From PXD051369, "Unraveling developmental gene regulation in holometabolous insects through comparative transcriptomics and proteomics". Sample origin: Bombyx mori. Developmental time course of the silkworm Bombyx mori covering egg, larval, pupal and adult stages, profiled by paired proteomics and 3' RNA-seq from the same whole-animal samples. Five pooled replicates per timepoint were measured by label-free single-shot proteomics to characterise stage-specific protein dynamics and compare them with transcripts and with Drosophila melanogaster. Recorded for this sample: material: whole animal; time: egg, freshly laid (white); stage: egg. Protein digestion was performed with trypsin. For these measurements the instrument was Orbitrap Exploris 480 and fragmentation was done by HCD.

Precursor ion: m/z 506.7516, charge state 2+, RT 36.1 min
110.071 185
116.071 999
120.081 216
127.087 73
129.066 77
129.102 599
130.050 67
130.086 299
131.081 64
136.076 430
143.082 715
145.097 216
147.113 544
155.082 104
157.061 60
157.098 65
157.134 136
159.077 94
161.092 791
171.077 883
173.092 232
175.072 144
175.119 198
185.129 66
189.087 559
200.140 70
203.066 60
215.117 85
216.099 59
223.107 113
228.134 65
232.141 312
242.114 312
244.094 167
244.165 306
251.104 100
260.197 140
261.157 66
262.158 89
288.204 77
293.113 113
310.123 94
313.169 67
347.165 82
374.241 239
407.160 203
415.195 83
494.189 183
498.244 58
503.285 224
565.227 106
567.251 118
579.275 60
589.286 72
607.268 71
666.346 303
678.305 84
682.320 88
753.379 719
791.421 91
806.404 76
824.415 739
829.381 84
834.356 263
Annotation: 129.102: y_1-18; 130.086: y_1-17; 131.081: internal-AS-28; 136.076: imm(Y); 145.097: internal-TA-28; 147.113: y_1; 155.082: internal-TA-18; 159.077: internal-AS; 161.092: a_2; 171.077: b_2-18; 173.092: internal-TA; 189.087: b_2; 200.140: internal-NI-28; 216.099: internal-EN-28; 223.107: internal-SY-28; 228.134: internal-NI; 242.114: b_3-18; 244.094: internal-EN; 251.104: internal-SY; 260.197: y_2; 293.113: internal-YE; 374.241: y_3; 407.160: internal-YEN; 494.189: internal-SYEN; 503.285: y_4; 666.346: y_5; 753.379: y_6; 806.404: y_7-18; 824.415: y_7
Shortlist:
1) STASYENIK, 99%
Mods: none; Molecular formula: C43H69N11O17; Theoretical neutral mass: 1011.4873 Da; Precursor mass error: +1.3 ppm; Explained intensity: 61%; Cleavages seen: 7 of 8; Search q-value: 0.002; Neutral mass: 1011.489 Da; Cleavage: one end was not made by the enzyme; Residues the ladder does not order: S1-T2